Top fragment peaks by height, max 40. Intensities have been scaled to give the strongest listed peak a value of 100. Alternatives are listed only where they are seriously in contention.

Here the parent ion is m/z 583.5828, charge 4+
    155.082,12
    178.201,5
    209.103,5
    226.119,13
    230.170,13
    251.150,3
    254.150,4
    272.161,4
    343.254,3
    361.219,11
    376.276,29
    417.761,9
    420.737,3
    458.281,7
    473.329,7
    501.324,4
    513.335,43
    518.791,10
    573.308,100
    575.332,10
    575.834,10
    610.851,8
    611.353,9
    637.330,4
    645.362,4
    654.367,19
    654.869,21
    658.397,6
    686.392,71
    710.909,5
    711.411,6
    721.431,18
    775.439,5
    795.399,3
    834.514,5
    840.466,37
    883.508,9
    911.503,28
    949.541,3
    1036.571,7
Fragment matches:
  376.276 y1 +K[TMT6plex]
  513.335 y2 +H
  721.431 y4 +HA
  361.219 y4^2
  834.514 y5 +L
  417.761 y5^2
  949.541 y6 +D
  1036.571 y7 +S
  518.791 y7^2
  575.332 y8^2 +L
  610.851 y9^2 +A
  654.367 y10^2 +S
  710.909 y11^2 +L
  343.254 b1 +[TMT6plex]-L
  458.281 b2 +D
  573.308 b3 +D
  686.392 b4 +L
  840.466 b6 +PG
  911.503 b7 +A
  645.362 y10-18^2
  658.397 a4
  883.508 a7
  155.082 int(PG)
  209.103 int(HA)
  226.119 int(PGA)
  251.150 int(LH)
  254.150 int(ALS-18)
  272.161 int(ALS)
  230.170 cleaved tag
  575.834 y8^2+i
  611.353 y9^2+i
  654.869 y10^2+i
  711.411 y11^2+i
Top candidate: [TMT6plex]-LDDLPGALSALSDLHAHK[TMT6plex]
Probability: 99%
PTMs: a TMT 6/10/11-plex tag on the N-terminus and a TMT 6/10/11-plex tag on K18
Matched intensity: 95%
Cleavages seen: 15 of 17
Neutral mass: 2330.302 Da

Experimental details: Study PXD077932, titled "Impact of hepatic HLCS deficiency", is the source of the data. Sample organism: Mus musculus. Study of how liver-specific loss of the biotin ligase Hlcs, which removes all biotin-dependent carboxylation, changes the liver proteome. Livers of 24 h fasted Hlcs floxed mice injected with eGFP (control) or iCre virus were pooled in one TMT 10-plex set and fractionated into 24 fractions. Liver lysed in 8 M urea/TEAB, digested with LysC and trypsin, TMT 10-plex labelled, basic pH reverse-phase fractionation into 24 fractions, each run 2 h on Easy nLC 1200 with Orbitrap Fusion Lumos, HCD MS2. Recorded for this sample: run type: fraction series; material: liver; genotype: Hlcs floxed; time: 24 h fasted; tmt mix: eGFP-injected control and iCre-injected Hlcs liver knockout; fraction: 11. Digested with trypsin. Instrument and fragmentation method: Orbitrap Fusion Lumos, HCD.